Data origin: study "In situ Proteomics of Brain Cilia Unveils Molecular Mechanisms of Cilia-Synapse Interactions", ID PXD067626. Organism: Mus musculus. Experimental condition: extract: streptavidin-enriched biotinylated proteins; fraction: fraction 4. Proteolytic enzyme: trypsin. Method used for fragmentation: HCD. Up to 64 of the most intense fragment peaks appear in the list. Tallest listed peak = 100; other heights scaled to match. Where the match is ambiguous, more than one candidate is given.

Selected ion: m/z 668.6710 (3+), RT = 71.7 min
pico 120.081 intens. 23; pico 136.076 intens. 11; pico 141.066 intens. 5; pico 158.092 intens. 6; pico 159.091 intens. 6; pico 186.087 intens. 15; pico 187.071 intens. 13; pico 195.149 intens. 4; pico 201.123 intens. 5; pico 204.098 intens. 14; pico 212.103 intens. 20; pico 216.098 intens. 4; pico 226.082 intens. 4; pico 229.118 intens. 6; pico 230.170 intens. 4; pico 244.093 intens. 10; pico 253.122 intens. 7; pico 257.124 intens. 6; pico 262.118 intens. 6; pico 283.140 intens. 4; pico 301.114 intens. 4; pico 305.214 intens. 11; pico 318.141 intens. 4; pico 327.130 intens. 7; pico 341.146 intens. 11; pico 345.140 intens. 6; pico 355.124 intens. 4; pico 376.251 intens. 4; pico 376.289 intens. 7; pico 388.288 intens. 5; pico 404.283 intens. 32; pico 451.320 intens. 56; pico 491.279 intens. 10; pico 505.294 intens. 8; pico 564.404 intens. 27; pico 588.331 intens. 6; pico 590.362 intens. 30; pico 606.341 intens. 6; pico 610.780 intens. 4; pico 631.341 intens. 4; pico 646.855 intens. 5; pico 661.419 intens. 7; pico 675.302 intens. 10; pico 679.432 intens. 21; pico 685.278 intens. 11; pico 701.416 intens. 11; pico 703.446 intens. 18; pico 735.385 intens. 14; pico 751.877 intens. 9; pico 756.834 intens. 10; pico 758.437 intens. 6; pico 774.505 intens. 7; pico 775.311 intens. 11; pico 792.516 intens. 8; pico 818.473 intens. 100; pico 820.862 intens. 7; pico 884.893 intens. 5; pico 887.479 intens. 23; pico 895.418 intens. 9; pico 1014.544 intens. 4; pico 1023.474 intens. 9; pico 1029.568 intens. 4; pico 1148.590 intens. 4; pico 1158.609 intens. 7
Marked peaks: 204.098 = y2, 318.141 = y3, 404.283 = b1, 590.362 = b2, 703.446 = b3, 818.473 = b4, 1029.568 = b6, 1158.609 = b7, 186.087 = y2-H2O, 187.071 = y2-NH3, 301.114 = y3-NH3, 376.289 = a1, 257.124 = internal ANA, 327.130 = internal DPN, 341.146 = internal PNE, 345.140 = internal NET, 685.278 = internal PNETNE, 159.091 = imm W, 305.214 = whole tag
Likeliest peptide: (tmtpro)-VWLDPNETNEIANAN
Probability: 99%
Mods: a TMTpro tag on the N-terminus | Precursor mass error: -0.5 ppm | Share of listed intensity explained: 41% | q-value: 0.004 | Species: Mus musculus | Peptide ends: one end was not made by the enzyme